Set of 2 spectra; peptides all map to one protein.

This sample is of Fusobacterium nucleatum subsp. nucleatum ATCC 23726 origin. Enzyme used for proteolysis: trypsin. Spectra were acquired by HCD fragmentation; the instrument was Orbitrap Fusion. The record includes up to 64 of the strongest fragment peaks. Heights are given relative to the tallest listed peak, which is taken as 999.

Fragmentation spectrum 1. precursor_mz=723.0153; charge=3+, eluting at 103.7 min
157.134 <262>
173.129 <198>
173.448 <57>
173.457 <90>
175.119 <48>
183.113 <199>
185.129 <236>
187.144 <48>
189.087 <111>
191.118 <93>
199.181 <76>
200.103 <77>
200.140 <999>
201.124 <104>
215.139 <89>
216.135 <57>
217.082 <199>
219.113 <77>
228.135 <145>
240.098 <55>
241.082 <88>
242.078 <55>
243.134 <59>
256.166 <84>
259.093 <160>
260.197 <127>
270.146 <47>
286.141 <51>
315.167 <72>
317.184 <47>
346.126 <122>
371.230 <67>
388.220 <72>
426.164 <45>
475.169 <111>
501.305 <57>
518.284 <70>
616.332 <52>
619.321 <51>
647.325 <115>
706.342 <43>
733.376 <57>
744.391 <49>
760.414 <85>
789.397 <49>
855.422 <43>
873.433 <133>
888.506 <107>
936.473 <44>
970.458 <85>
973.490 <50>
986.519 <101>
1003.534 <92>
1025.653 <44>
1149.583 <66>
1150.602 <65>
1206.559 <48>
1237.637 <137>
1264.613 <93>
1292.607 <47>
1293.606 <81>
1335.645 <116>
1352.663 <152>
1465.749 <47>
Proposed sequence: NISEEELDSFDKIEEEIK, 0.99
Marked peaks:
  260.197 y2
  518.284 y4
  647.325 y5
  760.414 y6
  888.506 y7
  1003.534 y8
  1150.602 y9
  1237.637 y10
  619.321 y10²⁺
  1352.663 y11
  1465.749 y12
  733.376 y12²⁺
  970.458 y16²⁺
  228.135 b2
  315.167 b3
  371.230 y3-H2O
  1335.645 y11-NH3
  200.140 a2
  173.129 int(IS-CO)
  183.113 int(IS-H2O)
  189.087 int(SE-CO)
  201.124 int(IS)
  215.139 int(EL-CO)
  217.082 int(SE)
  241.082 int(EE-H2O)
  243.134 int(EL)
  259.093 int(EE)
  346.126 int(SEE)
  475.169 int(SEEE)

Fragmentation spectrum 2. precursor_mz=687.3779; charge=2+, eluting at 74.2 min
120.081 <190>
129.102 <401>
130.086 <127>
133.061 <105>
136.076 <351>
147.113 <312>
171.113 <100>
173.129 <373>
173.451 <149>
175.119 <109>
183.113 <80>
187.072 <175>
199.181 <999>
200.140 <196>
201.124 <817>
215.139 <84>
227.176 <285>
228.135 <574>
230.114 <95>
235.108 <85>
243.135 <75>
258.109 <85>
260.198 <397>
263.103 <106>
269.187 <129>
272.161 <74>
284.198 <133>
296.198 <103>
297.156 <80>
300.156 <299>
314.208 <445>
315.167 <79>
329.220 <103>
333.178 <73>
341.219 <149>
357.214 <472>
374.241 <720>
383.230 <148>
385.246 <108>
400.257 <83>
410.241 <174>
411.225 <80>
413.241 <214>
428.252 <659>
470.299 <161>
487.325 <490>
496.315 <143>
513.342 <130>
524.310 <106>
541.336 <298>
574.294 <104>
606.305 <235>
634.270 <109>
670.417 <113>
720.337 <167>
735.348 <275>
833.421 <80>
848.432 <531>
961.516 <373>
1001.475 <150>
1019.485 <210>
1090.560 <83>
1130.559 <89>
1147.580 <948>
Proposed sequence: LIGEIIEMRGDK, 0.99
Marked peaks:
  147.113 y1
  606.305 y5
  735.348 y6
  848.432 y7
  961.516 y8
  1090.560 y9
  1147.580 y10
  574.294 y10²⁺
  227.176 b2
  284.198 b3
  413.241 b4
  129.102 y1-H2O
  130.086 y1-NH3
  1130.559 y10-NH3
  199.181 a2
  385.246 a4
  300.156 int(IGE)

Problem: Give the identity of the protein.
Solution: V-type ATP synthase alpha chain (ntpA, D5RFM7).

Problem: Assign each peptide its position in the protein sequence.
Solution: LIGEIIEMRGDK (35-46), NISEEELDSFDKIEEEIK (557-574).

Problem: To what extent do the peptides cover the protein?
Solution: Of the 589 residues in the protein, the peptides cover 30, or 5%.